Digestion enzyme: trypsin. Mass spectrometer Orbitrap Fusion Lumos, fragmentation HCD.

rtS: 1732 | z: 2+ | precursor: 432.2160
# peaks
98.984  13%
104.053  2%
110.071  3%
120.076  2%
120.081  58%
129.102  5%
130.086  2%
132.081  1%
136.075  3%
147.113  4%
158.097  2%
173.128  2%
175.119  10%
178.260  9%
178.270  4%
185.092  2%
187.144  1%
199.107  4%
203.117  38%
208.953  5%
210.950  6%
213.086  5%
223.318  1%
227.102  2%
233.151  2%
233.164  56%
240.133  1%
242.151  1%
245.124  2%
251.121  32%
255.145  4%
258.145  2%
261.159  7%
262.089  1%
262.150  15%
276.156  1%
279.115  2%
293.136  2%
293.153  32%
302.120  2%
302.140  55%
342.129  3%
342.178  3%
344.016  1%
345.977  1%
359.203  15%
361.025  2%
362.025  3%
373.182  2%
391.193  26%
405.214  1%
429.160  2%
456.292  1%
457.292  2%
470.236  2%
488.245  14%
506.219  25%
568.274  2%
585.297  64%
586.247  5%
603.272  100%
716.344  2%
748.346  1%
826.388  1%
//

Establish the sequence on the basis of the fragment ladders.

The precursor at m/z 432.2160 with charge 2+ has a neutral mass of 862.417 Da.

The y-ion series, read from the C-terminus, with a start of 19.018 (water plus a proton):
y1 175.119: +156.101 = R
y2 262.150: +87.031 = S
y3 391.193: +129.043 = E
y4 506.219: +115.026 = D
y5 603.272: +97.053 = P
Remaining mass between the last y ion and MH+: 260.15 = a mass that would fit F + L/I

That gives [260.15 Da]PDESR; these steps do not settle the rest.

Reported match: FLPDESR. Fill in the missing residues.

The gap of 260.15 is FL, calculated 260.152.
Whole peptide: calculated 862.418 Da, measured 862.417.

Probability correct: 99%
Fragment matches: y5 = 603.272 | imm F = 120.081 | a2 = 233.164 | y5^2 = 302.140 | y3 = 391.193 | y4 = 506.219 | y2 = 262.150 | y1 = 175.119 | b2 = 261.159 | y5-17 = 586.247 | int(PD) = 213.086 | int(PDE) = 342.129 | int(PD-28) = 185.092 | y3-18 = 373.182 | y2-17 = 245.124 | int(PDES) = 429.160 | y5-18^2 = 293.136